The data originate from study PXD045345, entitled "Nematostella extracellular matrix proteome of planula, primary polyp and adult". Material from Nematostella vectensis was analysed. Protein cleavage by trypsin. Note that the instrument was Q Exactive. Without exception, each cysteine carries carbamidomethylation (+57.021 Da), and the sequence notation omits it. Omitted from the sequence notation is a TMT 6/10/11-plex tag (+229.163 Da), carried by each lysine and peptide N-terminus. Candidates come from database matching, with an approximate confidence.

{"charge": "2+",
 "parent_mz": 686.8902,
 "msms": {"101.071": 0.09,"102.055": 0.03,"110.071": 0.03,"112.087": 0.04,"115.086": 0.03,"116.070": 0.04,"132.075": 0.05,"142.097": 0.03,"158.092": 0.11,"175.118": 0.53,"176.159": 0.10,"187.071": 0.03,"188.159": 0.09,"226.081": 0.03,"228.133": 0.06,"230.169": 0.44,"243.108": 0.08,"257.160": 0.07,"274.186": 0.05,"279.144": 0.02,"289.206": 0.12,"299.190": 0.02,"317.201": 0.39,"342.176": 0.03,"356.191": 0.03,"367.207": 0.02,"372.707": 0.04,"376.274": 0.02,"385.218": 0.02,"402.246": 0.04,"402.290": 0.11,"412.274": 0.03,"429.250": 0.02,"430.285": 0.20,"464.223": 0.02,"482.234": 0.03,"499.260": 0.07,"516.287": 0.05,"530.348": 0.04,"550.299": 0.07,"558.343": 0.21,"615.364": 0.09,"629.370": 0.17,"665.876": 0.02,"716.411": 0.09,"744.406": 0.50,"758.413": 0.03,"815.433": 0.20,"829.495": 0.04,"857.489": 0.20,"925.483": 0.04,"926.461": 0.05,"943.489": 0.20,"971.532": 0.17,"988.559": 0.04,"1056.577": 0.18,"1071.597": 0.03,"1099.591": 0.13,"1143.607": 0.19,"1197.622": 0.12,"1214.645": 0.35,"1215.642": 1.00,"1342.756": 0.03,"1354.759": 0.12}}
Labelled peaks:
101.071,Q immonium
102.055,E immonium
112.087,R-17 immonium
158.092,y1-17
175.118,y1
230.169,tag ion
257.160,y2-17
274.186,y2
289.206,a1
317.201,b1
356.191,int(LQN)
385.218,y3-17
402.246,y3
402.290,a2
412.274,b2-18
430.285,b2
530.348,a3
558.343,b3
815.433,y7
925.483,y8-18
926.461,y8-17
943.489,y8
971.532,b7
1056.577,y9
1071.597,a8
1099.591,b8
Possible sequences:
1. SLQNELGQVR (almost certain, 99%)
Modifications: only the fixed ones | Cleavages seen: 6 of 9 | From protein: Beclin 1-associated autophagy-related key regulator (NEMVEDRAFT_v1g245460, A7SI99) | Residues: 144-153 | Residues whose order the peaks leave open: N4-G7